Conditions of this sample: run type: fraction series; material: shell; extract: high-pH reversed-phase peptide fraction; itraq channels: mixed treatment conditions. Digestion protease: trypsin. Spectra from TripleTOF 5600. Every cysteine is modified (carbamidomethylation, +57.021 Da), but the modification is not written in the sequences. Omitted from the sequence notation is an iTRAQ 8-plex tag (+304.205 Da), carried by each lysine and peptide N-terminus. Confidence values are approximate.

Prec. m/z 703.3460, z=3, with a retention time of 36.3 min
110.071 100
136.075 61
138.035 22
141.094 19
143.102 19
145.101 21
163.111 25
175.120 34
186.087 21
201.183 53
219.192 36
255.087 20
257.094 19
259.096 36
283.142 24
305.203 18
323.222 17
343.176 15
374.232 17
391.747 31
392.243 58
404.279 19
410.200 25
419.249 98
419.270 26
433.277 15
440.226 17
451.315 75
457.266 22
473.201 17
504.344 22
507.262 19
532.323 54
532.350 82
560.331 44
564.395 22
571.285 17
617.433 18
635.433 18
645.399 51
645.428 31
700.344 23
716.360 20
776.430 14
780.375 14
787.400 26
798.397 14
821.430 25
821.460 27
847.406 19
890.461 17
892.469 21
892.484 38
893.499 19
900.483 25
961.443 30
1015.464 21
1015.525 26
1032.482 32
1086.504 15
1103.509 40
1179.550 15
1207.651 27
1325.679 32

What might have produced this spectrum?
#1 SPAFNALAANFENPNAR (prob. 0.99)

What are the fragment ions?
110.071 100 none
136.075 61 none
138.035 22 none
141.094 19 none
143.102 19 none
145.101 21 none
163.111 25 none
175.120 34 y1
186.087 21 none
201.183 53 none
219.192 36 none
255.087 20 none
257.094 19 none
259.096 36 none
283.142 24 internal PNA
305.203 18 none
323.222 17 none
343.176 15 y3-NH3
374.232 17 none
391.747 31 none
392.243 58 b1
404.279 19 none
410.200 25 none
419.249 98 none
419.270 26 none
433.277 15 none
440.226 17 y4-NH3
451.315 75 none
457.266 22 y4
473.201 17 none
504.344 22 none
507.262 19 none
532.323 54 none
532.350 82 a3
560.331 44 b3
564.395 22 none
571.285 17 y5
617.433 18 none
635.433 18 none
645.399 51 none
645.428 31 none
700.344 23 y6
716.360 20 none
776.430 14 none
780.375 14 none
787.400 26 none
798.397 14 none
821.430 25 none
821.460 27 b5
847.406 19 y7
890.461 17 none
892.469 21 none
892.484 38 b6
893.499 19 b6 M+1
900.483 25 none
961.443 30 y8
1015.464 21 y9-NH3
1015.525 26 none
1032.482 32 y9
1086.504 15 y10-NH3
1103.509 40 y10
1179.550 15 none
1207.651 27 none
1325.679 32 none

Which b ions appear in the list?
b1, b3, b5 and b6.

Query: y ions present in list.
y1, y4, y5, y6, y7, y8, y9 and y10.